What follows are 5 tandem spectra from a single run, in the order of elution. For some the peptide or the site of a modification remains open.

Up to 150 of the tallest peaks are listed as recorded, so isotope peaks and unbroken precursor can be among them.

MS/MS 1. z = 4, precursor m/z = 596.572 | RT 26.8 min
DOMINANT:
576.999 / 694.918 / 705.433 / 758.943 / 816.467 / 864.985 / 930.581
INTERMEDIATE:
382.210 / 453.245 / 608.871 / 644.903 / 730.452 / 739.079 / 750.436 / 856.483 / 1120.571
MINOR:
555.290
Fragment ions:
382.21,internal-PAAAA
453.25,internal-PAAAAA
577.00,y17+++
608.87,y11++
694.92,y13++
705.43,y7
750.44,y15-NH3++
758.94,y15++
816.47,y16++
856.48,y17-NH3++
864.99,y17++
930.58,y9
Sequence: DSPAAAAAPDGATATK(cam)PKPPPIGPK
Match confidence: long shot, 35%

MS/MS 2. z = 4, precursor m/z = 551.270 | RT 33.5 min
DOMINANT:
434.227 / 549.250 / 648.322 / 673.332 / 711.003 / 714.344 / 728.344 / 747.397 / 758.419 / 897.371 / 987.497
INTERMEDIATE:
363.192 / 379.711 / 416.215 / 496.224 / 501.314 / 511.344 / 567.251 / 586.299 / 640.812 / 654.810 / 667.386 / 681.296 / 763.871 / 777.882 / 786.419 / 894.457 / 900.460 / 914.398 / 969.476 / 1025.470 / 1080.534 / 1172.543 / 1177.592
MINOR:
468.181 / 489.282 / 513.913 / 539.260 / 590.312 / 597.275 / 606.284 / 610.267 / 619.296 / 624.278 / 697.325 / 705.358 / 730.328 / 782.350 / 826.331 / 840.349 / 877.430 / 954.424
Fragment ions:
363.19,y3
416.22,y4-H2O
434.23,y4
468.18,b4
539.26,a5
549.25,y5
567.25,b5
648.32,y6
654.81,b11++
681.30,b6
711.00,y18+++
728.34,b12++
747.40,y7
777.88,b13++
782.35,b7
877.43,y8-NH3
894.46,y8
897.37,b8
1025.47,b9
1080.53,y9
1177.59,y10
Sequence: ASDH(cam)VNTDKPWFVVDATDK
Match confidence: likely, 65%

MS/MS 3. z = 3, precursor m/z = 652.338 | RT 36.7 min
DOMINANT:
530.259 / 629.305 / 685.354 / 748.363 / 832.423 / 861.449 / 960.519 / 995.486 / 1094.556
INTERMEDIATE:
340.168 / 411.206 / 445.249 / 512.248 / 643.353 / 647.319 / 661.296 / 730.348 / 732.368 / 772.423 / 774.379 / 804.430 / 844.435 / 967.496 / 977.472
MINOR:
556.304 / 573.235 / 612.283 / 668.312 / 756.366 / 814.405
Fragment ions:
629.31,y5-H2O
647.32,y5
685.35,b6
730.35,y6-H2O
748.36,y6
756.37,y12-NH3++
804.43,a7
814.41,y13++
832.42,b7
861.45,y7
960.52,y8
967.50,a8
977.47,b8-H2O
995.49,b8
1094.56,b9
Sequence: KAQVEEFYVITW(ox)NSPK
Match confidence: likely, 65%
Close rivals: KAQVEEFYVITWNSP(ox)K [long shot, 10%]

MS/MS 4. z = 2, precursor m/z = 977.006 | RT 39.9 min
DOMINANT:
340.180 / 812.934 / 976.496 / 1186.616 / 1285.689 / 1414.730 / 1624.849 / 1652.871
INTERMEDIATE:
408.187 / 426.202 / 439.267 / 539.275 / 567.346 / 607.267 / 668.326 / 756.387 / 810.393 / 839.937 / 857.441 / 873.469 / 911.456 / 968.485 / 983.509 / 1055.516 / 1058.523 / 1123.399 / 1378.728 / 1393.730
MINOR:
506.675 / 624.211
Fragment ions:
408.19,b4-H2O
426.20,b4
539.28,b5
607.27,y5-H2O
668.33,b6
810.39,y7
812.93,y14++
911.46,y8
968.49,precursor-NH3++
1058.52,y9
1186.62,y10
1285.69,y11
1414.73,y12
1624.85,y14
Sequence: (fo)-NVSPIEVKFTGKQSYDL
Match confidence: likely, 80%
Close rivals: NVS(fo)PIEVKFTGKQSYDL [long shot, 10%]

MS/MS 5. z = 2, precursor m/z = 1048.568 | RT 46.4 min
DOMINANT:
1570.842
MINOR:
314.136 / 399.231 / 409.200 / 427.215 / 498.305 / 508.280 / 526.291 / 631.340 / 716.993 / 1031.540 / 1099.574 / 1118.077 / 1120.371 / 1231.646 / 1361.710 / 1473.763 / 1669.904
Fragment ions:
314.14,b3
427.22,b4
498.31,y4-H2O
508.28,b5-H2O
526.29,b5
631.34,y5
1031.54,y9
1231.65,y11
1473.76,y13
1570.84,y14
1669.90,y15
Sequence: PESIVPLETVLTADDDIIR
Match confidence: very likely, 90%
Modified residues: none; Calculated mass: 2095.1049 Da; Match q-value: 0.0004; Order not shown by the fragments: P1-S3, L7-E8, T9-V10, L11-D14, D15-R19

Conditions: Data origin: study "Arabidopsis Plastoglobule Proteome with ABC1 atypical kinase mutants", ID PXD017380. Species of origin: Arabidopsis thaliana. Enzyme used for proteolysis: trypsin. Acquired on Q Exactive.